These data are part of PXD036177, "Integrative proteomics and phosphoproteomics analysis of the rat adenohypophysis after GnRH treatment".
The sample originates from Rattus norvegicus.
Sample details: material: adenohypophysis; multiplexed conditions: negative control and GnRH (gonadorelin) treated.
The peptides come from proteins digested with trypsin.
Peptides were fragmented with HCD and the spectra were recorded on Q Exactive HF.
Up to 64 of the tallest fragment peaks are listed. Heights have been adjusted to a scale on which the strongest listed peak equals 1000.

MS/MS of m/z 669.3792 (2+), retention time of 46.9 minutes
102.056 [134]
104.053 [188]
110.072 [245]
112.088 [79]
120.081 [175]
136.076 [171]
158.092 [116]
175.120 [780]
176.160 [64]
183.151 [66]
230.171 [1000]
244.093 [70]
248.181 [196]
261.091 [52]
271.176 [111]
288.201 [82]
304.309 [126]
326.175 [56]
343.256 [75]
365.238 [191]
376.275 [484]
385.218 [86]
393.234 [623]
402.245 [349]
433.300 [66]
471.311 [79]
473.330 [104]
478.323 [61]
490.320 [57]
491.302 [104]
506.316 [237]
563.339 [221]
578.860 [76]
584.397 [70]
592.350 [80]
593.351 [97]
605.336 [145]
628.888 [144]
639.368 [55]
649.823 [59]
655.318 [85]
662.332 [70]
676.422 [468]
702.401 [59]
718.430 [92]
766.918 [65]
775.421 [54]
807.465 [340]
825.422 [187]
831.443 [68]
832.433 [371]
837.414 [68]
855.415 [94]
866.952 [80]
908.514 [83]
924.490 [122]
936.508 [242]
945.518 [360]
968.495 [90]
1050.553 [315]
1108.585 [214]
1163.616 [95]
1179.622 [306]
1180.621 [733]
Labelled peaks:
102.056,E immonium
104.053,M immonium
112.088,R-NH3 immonium
136.076,Y immonium
158.092,y(1)-NH3
175.120,y(1)
230.171,intact tag
244.093,int(EN)
261.091,int(ME)
271.176,y(2)-NH3
288.201,y(2)
365.238,a(1)
385.218,y(3)-NH3
393.234,b(1)
402.245,y(3)
478.323,a(2)
506.316,b(2)
563.339,b(3)
662.332,y(5)
676.422,b(4)
775.421,y(6)
807.465,b(5)
832.433,y(7)
908.514,a(6)
936.508,b(6)
945.518,y(8)
1050.553,b(7)
Rank 1: [+229.1629]-YLGLMENLR (99%)
PTMs: a TMT 6/10/11-plex tag on the N-terminus
Monoisotopic mass: 1336.7376 Da
Mass error: +4.7 ppm
Intensity explained: 58%
Cleavages seen: 8 of 8
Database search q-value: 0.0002
Species: Rattus norvegicus
Observed mass: 1336.744 Da
Residues the ladder does not order: none